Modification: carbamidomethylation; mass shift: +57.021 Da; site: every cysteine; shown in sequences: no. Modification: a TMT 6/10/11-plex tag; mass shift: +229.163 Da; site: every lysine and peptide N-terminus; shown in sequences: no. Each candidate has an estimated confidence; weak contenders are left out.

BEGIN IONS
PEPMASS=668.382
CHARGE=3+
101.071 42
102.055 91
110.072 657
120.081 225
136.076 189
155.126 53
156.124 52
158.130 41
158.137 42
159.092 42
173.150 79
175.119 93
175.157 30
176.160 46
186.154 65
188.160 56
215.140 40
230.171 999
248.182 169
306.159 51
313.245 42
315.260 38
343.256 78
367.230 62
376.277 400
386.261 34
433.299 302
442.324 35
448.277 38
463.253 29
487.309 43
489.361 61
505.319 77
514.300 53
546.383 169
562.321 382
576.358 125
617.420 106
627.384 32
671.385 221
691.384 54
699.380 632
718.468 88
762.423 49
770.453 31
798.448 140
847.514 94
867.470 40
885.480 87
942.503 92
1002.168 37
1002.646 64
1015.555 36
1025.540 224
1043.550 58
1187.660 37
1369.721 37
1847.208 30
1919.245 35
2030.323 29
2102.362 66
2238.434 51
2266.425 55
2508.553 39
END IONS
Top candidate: FANHVSGTLETALGK
Assignment confidence: 99%
Other candidates: none found
Mods: only the fixed ones
Explained intensity: 69%
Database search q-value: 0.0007
Source protein: Gasdermin-E (GSDME, O60443)
Measured neutral mass: 2002.124 Da
Residues whose order the peaks leave open: F1-A2
Peak labels: 376.28 = y1, 433.30 = y2, 546.38 = y3, 617.42 = y4, 718.47 = y5, 847.51 = y6, 448.28 = b2, 562.32 = b3, 699.38 = b4, 798.45 = b5, 885.48 = b6, 942.50 = b7, 1043.55 = b8, 867.47 = b6-H2O, 1025.54 = b8-H2O, 671.39 = a4, 770.45 = a5, 1015.56 = a8, 215.14 = int(TL), 102.06 = imm. E, 110.07 = imm. H, 120.08 = imm. F, 230.17 = cleaved tag

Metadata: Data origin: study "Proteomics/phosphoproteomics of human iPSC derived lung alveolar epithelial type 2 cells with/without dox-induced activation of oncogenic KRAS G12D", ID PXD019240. Biological source: Homo sapiens. Recorded for this sample: strain: iPSC line with NKX2-1 GFP and SFTPC tdTomato reporters; material: iPSC-derived alveolar epithelial type 2 cells; genotype: doxycycline-inducible KRAS G12D in AAVS1; extract: whole proteome; tmt mix: doxycycline vs vehicle. Protein digestion was performed with trypsin. The experiment used Q Exactive HF-X as its mass spectrometer. The software merged each recognised isotope cluster into one peak at charge 1.